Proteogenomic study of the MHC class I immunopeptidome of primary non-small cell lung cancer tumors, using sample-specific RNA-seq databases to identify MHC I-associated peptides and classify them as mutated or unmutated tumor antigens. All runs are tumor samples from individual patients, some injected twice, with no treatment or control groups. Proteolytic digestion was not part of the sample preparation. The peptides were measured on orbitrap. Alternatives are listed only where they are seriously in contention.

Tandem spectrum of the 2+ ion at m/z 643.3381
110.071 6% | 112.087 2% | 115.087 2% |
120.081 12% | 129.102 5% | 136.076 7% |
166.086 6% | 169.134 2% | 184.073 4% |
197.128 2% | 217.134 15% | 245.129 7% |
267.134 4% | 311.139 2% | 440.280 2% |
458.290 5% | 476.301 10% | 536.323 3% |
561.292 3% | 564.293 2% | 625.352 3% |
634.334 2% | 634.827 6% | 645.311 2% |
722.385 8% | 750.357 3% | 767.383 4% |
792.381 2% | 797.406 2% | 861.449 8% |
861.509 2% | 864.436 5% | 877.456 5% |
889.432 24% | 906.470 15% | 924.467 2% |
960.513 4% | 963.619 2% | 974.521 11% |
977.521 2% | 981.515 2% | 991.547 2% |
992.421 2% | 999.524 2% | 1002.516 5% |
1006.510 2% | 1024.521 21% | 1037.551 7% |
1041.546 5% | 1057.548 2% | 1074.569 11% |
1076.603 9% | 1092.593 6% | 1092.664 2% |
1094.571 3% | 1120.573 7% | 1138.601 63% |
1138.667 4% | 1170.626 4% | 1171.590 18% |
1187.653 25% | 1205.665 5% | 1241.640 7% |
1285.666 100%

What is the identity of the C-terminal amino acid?
Phenylalanine (F)

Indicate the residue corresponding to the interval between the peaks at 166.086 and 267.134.
The gap comes to 101.048. The residue that fits is threonine (T), residue mass 101.048.

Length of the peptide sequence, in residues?
10 residues in total.

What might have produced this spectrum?
PFYRGERITF
Match probability: 99%
Not ruled out: -

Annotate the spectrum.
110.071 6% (?) | 112.087 2% (imm R-NH3) | 115.087 2% (?) |
120.081 12% (imm F) | 129.102 5% (?) | 136.076 7% (imm Y) |
166.086 6% (y1+) | 169.134 2% (?) | 184.073 4% (?) |
197.128 2% (?) | 217.134 15% (a2+) | 245.129 7% (b2+) |
267.134 4% (y2+) | 311.139 2% (?) | 440.280 2% (?) |
458.290 5% (?) | 476.301 10% (?) | 536.323 3% (y4+) |
561.292 3% (?) | 564.293 2% (b4+) | 625.352 3% (?) |
634.334 2% (precursor-H2O++) | 634.827 6% (precursor-NH3++) | 645.311 2% (?) |
722.385 8% (y6+) | 750.357 3% (b6+) | 767.383 4% (?) |
792.381 2% (?) | 797.406 2% (?) | 861.449 8% (?) |
861.509 2% (?) | 864.436 5% (?) | 877.456 5% (?) |
889.432 24% (b7-NH3+) | 906.470 15% (?) | 924.467 2% (?) |
960.513 4% (?) | 963.619 2% (?) | 974.521 11% (?) |
977.521 2% (?) | 981.515 2% (?) | 991.547 2% (?) |
992.421 2% (?) | 999.524 2% (?) | 1002.516 5% (b8-NH3+) |
1006.510 2% (?) | 1024.521 21% (y8-NH3+) | 1037.551 7% (?) |
1041.546 5% (y8+) | 1057.548 2% (?) | 1074.569 11% (?) |
1076.603 9% (?) | 1092.593 6% (?) | 1092.664 2% (?) |
1094.571 3% (?) | 1120.573 7% (?) | 1138.601 63% (?) |
1138.667 4% (?) | 1170.626 4% (?) | 1171.590 18% (y9-NH3+) |
1187.653 25% (?) | 1205.665 5% (?) | 1241.640 7% (?) |
1285.666 100% (precursor+)

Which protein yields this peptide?
BOS complex subunit NOMO1 (NOMO1, Q15155), residues 293 to 302; the same sequence is also encoded elsewhere (other genes: 2).

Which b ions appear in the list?
b2, b4 and b6.

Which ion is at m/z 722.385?
mz=722.385; ion=y6+; description=the last 6 residues (GERITF), charge 1+

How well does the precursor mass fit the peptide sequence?
Error +0.1 ppm vs. calculated m/z 643.3380.